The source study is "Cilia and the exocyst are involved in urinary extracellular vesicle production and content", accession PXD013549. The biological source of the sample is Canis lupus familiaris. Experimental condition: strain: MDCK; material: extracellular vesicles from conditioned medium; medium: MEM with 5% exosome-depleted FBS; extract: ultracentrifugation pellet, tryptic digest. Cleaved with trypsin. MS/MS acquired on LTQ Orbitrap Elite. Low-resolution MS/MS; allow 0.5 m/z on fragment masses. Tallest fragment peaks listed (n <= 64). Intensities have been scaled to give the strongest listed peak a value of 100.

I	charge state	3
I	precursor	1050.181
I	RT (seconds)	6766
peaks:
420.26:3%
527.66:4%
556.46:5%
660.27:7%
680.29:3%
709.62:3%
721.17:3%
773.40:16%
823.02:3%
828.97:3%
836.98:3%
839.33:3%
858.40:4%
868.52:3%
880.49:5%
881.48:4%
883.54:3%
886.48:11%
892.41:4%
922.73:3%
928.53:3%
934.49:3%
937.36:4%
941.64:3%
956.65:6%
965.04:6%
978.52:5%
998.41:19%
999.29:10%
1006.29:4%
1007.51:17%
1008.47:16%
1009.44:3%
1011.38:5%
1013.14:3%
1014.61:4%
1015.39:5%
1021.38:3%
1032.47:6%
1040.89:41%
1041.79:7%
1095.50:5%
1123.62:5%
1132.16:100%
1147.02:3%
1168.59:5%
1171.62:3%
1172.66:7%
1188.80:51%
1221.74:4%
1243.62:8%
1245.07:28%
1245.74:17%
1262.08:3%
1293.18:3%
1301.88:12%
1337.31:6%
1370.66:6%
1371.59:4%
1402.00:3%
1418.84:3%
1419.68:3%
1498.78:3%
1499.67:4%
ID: C(+57.02)GEEALIIPPDAVAVDC(+57.02)KDPDEVVPVGQR
Confidence: 0.90
Calculated monoisotopic mass: 3147.5217 Da
Cleavages seen: 9 of 28
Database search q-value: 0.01
Peaks accounted for: y5 (556.46); b6 (660.27); b7 (773.40); y8 (883.54); b8 (886.48); y9 (998.41); y9+i (999.29); y21(2+) (1132.16); y22(2+) (1188.80); y23(2+) (1245.07); y24(2+) (1301.88); y26(2+) (1402.00); y13 (1498.78)